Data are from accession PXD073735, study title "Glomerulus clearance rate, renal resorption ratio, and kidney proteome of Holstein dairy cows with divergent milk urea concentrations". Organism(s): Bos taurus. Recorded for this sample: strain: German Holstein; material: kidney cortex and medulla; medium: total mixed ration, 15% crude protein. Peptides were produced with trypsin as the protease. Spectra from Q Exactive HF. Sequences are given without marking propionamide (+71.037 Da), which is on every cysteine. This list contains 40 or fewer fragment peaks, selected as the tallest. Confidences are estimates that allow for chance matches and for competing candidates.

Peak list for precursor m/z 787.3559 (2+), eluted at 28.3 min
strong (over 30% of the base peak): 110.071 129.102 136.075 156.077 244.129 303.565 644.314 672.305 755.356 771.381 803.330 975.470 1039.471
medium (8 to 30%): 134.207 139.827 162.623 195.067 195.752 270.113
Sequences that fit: {"SGVYQHVSGEIM[Oxidation]GGH": 0.90}
Modified residues: oxidation on M12; Formula: C66H100N20O23S; Monoisotopic mass: 1572.6991 Da; Precursor error: -1.2 ppm; Cleavages seen: 5 of 14; Protein match: Cathepsin B (CTSB, P07688); Taxon: Bos taurus; Observed mass: 1572.697 Da; Peptide ends: one end was not made by the enzyme; Order not shown by the fragments: S1-V3, Y4-Q5, S8-G14
Marked peaks: 156.08 y1 | 755.36 precursor-CH4SO++ | 771.38 b7 | 110.07 imm H | 803.33 y8 | 1039.47 y10 | 644.31 a6 | 672.31 b6 | 975.47 y10-CH4SO | 244.13 b3 | 136.08 imm Y